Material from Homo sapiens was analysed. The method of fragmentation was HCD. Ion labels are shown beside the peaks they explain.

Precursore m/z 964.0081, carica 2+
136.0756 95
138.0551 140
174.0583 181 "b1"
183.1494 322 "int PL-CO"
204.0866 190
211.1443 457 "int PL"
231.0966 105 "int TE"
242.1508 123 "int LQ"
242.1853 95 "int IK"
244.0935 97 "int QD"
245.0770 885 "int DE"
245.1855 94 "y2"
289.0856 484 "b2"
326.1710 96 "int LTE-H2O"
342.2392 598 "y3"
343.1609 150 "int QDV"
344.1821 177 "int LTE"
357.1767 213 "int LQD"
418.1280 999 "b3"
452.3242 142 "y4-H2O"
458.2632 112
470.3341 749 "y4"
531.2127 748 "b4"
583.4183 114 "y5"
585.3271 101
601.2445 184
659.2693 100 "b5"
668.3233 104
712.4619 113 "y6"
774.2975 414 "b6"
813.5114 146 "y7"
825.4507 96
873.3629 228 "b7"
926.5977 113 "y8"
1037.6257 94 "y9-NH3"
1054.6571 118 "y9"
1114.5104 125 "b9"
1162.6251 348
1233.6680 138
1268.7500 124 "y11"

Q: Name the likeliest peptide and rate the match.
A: [Acetyl]-MDELQDVQLTEIKPLL, 99%

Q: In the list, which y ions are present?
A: y2, y3, y4, y5, y6, y7, y8, y9 and y11.

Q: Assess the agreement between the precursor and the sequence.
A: From the calculated m/z, 964.0083, an error of -0.2 ppm follows.